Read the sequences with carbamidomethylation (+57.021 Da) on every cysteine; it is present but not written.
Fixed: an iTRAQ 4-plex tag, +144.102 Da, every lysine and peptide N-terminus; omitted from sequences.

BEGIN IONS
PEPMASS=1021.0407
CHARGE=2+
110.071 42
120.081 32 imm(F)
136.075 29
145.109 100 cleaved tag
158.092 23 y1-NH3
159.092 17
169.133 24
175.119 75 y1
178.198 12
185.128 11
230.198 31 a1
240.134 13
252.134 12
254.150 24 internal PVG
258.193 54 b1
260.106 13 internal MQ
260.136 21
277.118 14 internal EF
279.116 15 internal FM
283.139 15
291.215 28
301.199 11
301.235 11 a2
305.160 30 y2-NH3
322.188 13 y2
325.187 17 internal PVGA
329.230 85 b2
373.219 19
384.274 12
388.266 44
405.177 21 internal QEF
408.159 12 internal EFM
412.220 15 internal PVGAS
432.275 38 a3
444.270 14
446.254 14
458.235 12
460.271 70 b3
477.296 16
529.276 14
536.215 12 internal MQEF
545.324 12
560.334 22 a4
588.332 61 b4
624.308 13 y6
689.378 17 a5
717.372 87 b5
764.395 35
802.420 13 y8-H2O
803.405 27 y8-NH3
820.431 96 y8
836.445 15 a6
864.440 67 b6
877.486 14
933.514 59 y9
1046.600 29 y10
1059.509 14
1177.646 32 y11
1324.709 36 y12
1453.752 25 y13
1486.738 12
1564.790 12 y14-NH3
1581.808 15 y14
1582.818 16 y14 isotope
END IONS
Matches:
1. LAMQEFMILPVGASSFR (confidence 99%)
Mods: only the fixed ones
Elemental formula: C90[13C]3H149N22[15N]O24S2
Precursor mass error: +0.5 ppm
Explained intensity: 74%
Cleavages seen: 12 of 16
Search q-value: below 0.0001
Order not fixed by the main ion series: P10-V11, G12-S15

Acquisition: Sample from Mus musculus. Sample conditions: material: sperm; itraq mix: Cmtm4 knockout and wild type. The digestion used trypsin. The peptides were measured on Q Exactive.